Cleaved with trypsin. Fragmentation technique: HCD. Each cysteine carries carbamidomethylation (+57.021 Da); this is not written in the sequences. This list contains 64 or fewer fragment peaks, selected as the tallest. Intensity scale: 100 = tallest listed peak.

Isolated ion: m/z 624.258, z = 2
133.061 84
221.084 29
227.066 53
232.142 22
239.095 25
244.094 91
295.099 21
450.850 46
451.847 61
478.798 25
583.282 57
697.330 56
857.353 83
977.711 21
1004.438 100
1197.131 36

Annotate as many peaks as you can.
y2 +GR (232.142), y5 +STY (583.282), y6 +N (697.330), y7 +C (857.353), y8 +F (1004.438), b2 +DQ (244.094), b2-NH3 (227.066)

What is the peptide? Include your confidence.
#1 DQFCNSTYGR [near certain, 99%]

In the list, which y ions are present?
y2, y5, y6, y7 and y8.